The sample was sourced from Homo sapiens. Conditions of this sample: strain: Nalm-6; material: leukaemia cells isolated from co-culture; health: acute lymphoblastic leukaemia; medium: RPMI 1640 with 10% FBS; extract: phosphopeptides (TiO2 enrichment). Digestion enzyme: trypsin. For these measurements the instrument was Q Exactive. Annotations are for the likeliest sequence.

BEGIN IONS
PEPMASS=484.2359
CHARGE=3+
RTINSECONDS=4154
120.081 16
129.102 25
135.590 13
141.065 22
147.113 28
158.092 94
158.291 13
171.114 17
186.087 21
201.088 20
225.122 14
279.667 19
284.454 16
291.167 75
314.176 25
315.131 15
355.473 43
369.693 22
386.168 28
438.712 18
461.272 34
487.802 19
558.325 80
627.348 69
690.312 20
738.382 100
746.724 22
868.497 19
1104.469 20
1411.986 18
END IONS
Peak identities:
  147.113 y1+ +K
  291.167 y3+ +SG
  461.272 y5+ +GL
  558.325 y6+ +P
  279.667 y6++
  186.087 b2+ +NA
  315.131 b3+ +E
  386.168 b4+ +A
  129.102 y1-H2O+
  627.348 y7-H3PO4+
  314.176 y7-H3PO4++
  868.497 y9-H3PO4+
  158.092 a2+
  171.114 internal AV
  201.088 internal AE
First choice: NAEAVLQS[Phospho]PGLSGK (almost certain)
PTMs: phosphorylation on S8
Formula: C58H100N17O24P
Calculated monoisotopic mass: 1449.6865 Da
Precursor mass error: -0.4 ppm
Bond coverage: 7 of 13
Protein: Protein flightless-1 homolog (FLII, Q13045)
Protein positions: 849-862
Residues whose order the peaks leave open: N1-A2, V5-S8, G10-L11, S12-G13